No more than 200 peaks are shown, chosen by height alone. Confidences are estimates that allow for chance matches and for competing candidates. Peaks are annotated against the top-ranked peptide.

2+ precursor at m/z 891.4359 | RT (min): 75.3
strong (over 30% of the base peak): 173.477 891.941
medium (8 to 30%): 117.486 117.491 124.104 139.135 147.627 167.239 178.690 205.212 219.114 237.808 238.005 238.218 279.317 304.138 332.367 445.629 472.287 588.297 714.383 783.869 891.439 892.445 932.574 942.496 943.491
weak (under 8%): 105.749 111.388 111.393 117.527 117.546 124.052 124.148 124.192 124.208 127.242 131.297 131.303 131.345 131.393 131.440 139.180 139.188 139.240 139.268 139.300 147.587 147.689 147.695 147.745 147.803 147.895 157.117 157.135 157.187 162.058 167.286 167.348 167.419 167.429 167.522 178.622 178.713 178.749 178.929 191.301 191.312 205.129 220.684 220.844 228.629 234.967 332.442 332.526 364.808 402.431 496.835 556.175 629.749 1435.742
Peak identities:
219.114: b(2)
588.297: y(5)
891.439: prec^2
942.496: y(8)
Candidates:
1. AFISSGYNPEKPMANR: 60%

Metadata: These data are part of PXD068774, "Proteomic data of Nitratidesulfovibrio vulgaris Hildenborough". The specimen is from Nitratidesulfovibrio vulgaris str. Hildenborough. Recorded for this sample: strain: Hildenborough DSM 644; material: whole cell pellet; treatment: no sulfamethoxazole; dose: 0 µM; medium: hydrogen, acetate, sulfate; time: day 31, late stationary phase; extract: tryptic digest of crude extract. The protein sample was treated with trypsin for digestion. Instrument = Orbitrap Fusion; fragmentation = HCD.